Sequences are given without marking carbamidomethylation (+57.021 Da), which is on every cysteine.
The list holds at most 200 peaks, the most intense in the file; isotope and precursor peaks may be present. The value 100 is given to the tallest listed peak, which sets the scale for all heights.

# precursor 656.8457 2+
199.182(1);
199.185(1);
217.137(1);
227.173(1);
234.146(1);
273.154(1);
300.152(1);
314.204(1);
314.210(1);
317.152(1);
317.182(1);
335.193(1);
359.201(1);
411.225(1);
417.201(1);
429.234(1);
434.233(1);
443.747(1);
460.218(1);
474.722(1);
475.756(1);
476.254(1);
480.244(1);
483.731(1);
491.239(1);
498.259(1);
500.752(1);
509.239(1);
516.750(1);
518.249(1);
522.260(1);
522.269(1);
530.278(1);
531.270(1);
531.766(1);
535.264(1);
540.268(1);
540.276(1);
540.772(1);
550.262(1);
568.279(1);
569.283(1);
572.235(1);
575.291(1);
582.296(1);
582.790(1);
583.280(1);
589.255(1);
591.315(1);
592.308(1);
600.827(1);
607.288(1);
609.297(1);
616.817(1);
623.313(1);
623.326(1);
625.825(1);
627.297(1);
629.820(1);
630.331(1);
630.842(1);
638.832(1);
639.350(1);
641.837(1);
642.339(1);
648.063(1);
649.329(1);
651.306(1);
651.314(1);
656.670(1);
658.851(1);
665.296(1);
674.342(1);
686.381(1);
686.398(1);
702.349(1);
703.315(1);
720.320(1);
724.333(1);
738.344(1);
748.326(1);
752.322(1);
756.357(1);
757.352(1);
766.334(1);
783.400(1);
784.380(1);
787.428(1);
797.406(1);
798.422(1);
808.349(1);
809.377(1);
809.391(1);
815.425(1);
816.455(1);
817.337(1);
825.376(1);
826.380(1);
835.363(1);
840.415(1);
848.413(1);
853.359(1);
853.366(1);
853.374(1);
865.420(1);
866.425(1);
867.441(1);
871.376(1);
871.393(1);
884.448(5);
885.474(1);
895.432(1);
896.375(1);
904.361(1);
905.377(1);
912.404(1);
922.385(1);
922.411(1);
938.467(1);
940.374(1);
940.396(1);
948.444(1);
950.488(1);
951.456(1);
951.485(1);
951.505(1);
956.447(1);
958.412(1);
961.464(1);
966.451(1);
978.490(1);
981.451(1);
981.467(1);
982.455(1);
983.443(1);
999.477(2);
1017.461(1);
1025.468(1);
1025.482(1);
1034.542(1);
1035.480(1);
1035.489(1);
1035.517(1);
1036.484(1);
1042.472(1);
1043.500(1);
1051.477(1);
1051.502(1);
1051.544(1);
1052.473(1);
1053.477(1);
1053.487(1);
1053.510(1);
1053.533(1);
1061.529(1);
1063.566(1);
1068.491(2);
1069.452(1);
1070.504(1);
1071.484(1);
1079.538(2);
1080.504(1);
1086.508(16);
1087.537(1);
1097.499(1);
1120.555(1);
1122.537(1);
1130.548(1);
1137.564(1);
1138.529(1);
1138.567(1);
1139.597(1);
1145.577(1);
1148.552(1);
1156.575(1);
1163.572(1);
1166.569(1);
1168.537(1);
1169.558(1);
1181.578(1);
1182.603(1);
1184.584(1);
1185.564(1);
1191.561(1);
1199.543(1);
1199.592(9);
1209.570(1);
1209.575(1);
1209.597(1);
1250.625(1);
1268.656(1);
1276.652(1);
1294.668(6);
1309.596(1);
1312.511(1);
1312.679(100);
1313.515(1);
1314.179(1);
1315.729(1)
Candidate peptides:
1. ILSDTREYTSK | 99%
Mods: none
Mass error: +7.5 ppm
Explained intensity: 85%
Bonds covered: 10 of 10
Measured neutral mass: 1311.677 Da
Order not fixed by the main ion series: none
Peak identities: 1312.679 prec | 1086.508 y9 | 1199.592 y10 | 884.448 y7 | 1079.538 b9 | 1068.491 y9-H2O | 999.477 y8 | 978.490 b8 | 1166.569 b10 | 1181.578 y10-H2O | 815.425 b7 | 498.259 y4 | 335.193 y3 | 1051.544 a9 | 234.146 y2 | 783.400 y6 | 429.234 b4 | 1148.552 b10-H2O | 627.297 y5 | 686.381 b6 | 1061.529 b9-H2O | 787.428 a7 | 531.270 b9-H2O^2 | 314.210 b3 | 317.182 y3-H2O | 411.225 b4-H2O | 227.173 b2 | 981.467 y8-H2O | 199.182 a2 | 550.262 internal-TREY | 480.244 y4-H2O | 961.464 b8-NH3 | 460.218 internal-SDTR | 540.276 b9^2 | 491.239 y8-H2O^2 | 530.278 b5 | 417.201 internal-LSDT

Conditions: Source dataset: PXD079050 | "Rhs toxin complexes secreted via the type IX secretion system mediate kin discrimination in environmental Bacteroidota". Sample: Chryseobacterium nematophagum. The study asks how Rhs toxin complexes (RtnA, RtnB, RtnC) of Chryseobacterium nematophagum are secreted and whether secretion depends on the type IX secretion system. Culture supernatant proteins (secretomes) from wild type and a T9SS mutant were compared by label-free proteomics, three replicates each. Recorded for this sample: material: culture supernatant (secreted proteins); genotype: wild type; time: overnight culture; extract: TCA precipitation. Digestion: trypsin. Instrument for these spectra: timsTOF HT.